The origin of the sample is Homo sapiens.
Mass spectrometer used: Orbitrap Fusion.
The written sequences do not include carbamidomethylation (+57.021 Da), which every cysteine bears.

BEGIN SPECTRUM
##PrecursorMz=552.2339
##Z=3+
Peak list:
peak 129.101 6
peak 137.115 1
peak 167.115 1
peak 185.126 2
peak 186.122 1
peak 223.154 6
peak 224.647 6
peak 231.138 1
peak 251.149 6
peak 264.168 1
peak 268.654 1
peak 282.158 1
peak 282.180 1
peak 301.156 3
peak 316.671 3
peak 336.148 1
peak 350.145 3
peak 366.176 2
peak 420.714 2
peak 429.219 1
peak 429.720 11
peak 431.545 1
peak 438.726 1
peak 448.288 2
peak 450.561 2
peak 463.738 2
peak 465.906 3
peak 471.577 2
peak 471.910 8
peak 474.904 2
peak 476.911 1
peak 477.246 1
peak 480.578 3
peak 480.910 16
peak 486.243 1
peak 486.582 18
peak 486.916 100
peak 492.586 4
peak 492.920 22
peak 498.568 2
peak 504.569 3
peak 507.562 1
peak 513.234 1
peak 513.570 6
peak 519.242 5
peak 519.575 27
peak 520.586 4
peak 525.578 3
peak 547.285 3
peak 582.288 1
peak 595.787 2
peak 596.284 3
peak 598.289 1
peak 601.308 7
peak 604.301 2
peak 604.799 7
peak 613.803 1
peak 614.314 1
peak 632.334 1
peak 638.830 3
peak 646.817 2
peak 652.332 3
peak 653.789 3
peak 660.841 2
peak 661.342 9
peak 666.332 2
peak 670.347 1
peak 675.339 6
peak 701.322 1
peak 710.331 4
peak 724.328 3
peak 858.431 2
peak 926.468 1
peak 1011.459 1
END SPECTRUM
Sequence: HLDR(+10)S(ph)PES(ph)DR(+10)PR(+10)
Probability correct: 99%
Modified residues: a heavy SILAC label on R4, phosphorylation on S5, phosphorylation on S8, a heavy SILAC label on R10 and a heavy SILAC label on R12; Precursor error: -0.3 ppm; Backbone bonds with an ion: 7 of 11; Taxon: Homo sapiens; Measured neutral mass: 1653.680 Da; Stretches of unproven order: H1-L2, R4-S5, P6-S8
Explained peaks:
167.115  y1-H2O
185.126  y1
223.154  a2
224.647  y3 2+
251.149  b2
264.168  y2-H2O
282.158  y4 2+
282.180  y2
301.156  b5-H3PO4 2+
316.671  y5-H3PO4 2+
350.145  b5 2+
366.176  b3
429.720  y7-H3PO4 2+
448.288  y3
519.575  parent-H3PO4 3+
601.308  b5-H3PO4
632.334  y5-H3PO4
653.789  y10-H3PO4 2+
710.331  y11-H3PO4 2+
858.431  y7-H3PO4